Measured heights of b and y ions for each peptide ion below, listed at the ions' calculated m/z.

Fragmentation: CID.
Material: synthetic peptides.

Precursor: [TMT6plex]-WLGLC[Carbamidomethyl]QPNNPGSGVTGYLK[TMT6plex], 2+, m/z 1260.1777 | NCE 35
(1207.688,100) y10
(1532.827,86) y13
(987.528,70) b6
(1312.667,63) b9
(810.492,30) y5
(699.439,24) b4
(859.470,20) b5
(966.582,20) y7
(1198.624,18) b8
(529.334,17) b2
(586.355,17) b3
(709.445,16) y4
(1053.614,15) y8
(1321.731,13) y11
(1991.022,12) y17
(489.360,11) y2
(376.276,10) y1
(416.250,10) b1
(1820.916,10) y15
(1553.773,9) b12
(1709.863,9) b14
(1110.636,8) y9
(967.504,7) y16++
(1052.557,7) y18++
(1466.741,7) b11
(1660.886,7) y14
(1810.911,7) b15
(652.423,6) y3
(909.561,5) y6
(910.962,4) y15++
(1435.774,4) y12
(766.917,3) y13++
(1867.932,3) b16
(996.015,2) y17++
(1084.581,2) b7
(1409.720,2) b10
(1610.795,2) b13
(718.391,1) y12++
(1934.000,1) y16

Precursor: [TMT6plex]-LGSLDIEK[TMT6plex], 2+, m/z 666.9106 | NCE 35
(715.419,100) b5
(618.402,98) y3
(990.567,40) y7
(376.276,32) y1
(957.545,25) b7
(733.429,21) y4
(505.318,15) y2
(343.254,14) b1
(487.308,14) b3
(828.503,14) b6
(600.392,13) b4
(846.513,13) y5
(400.276,8) b2
(933.545,8) y6

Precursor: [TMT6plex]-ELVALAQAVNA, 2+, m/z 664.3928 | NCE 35
(1124.688,100) b9
(642.402,93) b4
(755.486,86) b5
(573.299,79) y6
(826.524,64) b6
(954.582,64) b7
(1025.619,43) b8
(571.365,36) b3
(472.297,29) b2
(502.262,29) y5
(374.203,21) y4
(204.098,14) y2
(303.166,14) y3
(359.213,14) b1
(686.383,14) y7
(757.420,14) y8
(856.489,14) y9
(969.573,14) y10